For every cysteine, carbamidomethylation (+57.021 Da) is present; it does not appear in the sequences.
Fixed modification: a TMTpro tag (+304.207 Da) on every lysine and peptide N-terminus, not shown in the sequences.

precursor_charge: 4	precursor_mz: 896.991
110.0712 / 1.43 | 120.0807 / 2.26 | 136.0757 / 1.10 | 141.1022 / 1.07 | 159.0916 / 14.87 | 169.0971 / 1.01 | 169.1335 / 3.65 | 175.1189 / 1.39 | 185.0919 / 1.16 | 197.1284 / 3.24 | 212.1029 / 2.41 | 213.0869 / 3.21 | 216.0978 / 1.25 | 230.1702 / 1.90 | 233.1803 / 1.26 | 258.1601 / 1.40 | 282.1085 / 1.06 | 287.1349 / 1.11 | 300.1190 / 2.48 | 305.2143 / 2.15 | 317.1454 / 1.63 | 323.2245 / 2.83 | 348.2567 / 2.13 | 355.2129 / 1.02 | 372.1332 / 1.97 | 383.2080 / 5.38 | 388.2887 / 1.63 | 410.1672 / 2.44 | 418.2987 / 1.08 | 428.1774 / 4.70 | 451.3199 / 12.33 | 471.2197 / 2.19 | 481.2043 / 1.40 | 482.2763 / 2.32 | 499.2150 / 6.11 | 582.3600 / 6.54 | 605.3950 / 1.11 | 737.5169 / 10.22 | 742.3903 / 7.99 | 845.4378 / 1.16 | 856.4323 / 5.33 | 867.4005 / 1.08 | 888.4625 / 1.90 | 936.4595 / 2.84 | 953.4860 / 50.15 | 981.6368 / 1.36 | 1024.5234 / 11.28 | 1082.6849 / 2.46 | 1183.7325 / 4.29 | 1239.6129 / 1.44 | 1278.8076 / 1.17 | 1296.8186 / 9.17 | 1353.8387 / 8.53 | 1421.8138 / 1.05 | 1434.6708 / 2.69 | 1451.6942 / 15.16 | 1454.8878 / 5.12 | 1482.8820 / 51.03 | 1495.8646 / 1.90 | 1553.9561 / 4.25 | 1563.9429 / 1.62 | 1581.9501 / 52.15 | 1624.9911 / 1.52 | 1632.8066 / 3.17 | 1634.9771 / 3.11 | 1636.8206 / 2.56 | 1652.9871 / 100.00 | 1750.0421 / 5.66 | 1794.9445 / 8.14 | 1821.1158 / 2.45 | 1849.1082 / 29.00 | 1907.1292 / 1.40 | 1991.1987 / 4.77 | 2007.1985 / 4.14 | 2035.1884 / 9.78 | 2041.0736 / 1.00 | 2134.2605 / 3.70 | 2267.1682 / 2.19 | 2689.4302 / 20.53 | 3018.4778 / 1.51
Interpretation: KPFTTLGEVAPVWVPDSQAPNCMK
Match probability: 99%
Modified residues: only the fixed ones
Formula: C144[13C]21H261N33[15N]6O44S2
Cleavages seen: 20 of 23
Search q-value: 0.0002
Source protein: Zinc finger FYVE domain-containing protein (Zfyve9, A6JYW0)
Taxon: Rattus norvegicus
Residues the ladder does not order: P2-F3, P15-D16, S17-Q18
Fragment assignments: immonium F 120.0807 | int AP-CO 141.1022 | immonium W 159.0916 | int AP 169.0971 | int PV-CO 169.1335 | int PD-CO 185.0919 | int PV 197.1284 | int PN 212.1029 | int PD 213.0869 | int SQ 216.0978 | int PDS-H2O 282.1085 | int SQA 287.1349 | int PDS 300.1190 | intact tag 305.2143 | int PNC 372.1332 | int PVW 383.2080 | int PDSQ 428.1774 | y1+ 451.3199 | int PVWV 482.2763 | int PDSQA 499.2150 | y2+ 582.3600 | b1+ 737.5169 | y3+ 742.3903 | y4+ 856.4323 | y5-NH3+ 936.4595 | y5+ 953.4860 | b3+ 981.6368 | y6+ 1024.5234 | b4+ 1082.6849 | b5+ 1183.7325 | y8+ 1239.6129 | b6-H2O+ 1278.8076 | b6+ 1296.8186 | b7+ 1353.8387 | y10-NH3+ 1434.6708 | y10+ 1451.6942 | a8+ 1454.8878 | b8+ 1482.8820 | a9+ 1553.9561 | b9-H2O+ 1563.9429 | b9+ 1581.9501 | a10+ 1624.9911 | b10-H2O+ 1634.9771 | b10+ 1652.9871 | b11+ 1750.0421 | a12+ 1821.1158 | b12+ 1849.1082 | a13+ 2007.1985 | b13+ 2035.1884 | b14+ 2134.2605

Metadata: The sample comes from Rattus norvegicus. Experimental condition: material: hippocampus; time: aged (70 weeks old at start); tmt mix: ethanol gavage and water gavage rats; fraction: 16. Proteolysis was carried out with trypsin. Which instrument? Q Exactive HF.